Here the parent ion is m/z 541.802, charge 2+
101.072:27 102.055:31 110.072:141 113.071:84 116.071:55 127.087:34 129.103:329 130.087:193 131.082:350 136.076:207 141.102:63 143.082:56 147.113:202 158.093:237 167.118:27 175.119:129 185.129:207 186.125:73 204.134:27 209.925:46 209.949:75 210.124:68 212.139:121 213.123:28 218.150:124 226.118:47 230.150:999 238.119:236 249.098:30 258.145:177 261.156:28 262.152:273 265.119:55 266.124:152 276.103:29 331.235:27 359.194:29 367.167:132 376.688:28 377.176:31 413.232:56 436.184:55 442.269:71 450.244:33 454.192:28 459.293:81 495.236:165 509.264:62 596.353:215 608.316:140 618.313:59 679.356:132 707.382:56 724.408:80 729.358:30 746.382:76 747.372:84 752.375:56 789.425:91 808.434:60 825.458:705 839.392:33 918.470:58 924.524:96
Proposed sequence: (+57.02)-TVTQHQLAK (0.80)
Fragment matches: 101.072 Q immonium, 110.072 H immonium, 129.103 y(1)-18, 130.087 y(1)-17, 131.082 a(1), 147.113 y(1), 185.129 LA internal, 218.150 y(2), 230.150 y(4)^2, 258.145 b(2), 266.124 QH internal, 331.235 y(3), 359.194 b(3), 376.688 b(6)^2, 413.232 y(7)^2, 442.269 y(4)-17, 450.244 HQLA internal, 459.293 y(4), 495.236 TQHQ internal, 596.353 y(5), 707.382 y(6)-17, 724.408 y(6), 752.375 b(6), 808.434 y(7)-17, 825.458 y(7), 924.524 y(8)

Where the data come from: The biological material was derived from Clostridioides difficile 630. Sample conditions: strain: 630; material: spores; extract: total spore proteins, urea 8 M. Protease for the digest: trypsin. Which instrument and fragmentation? Q Exactive HF and HCD.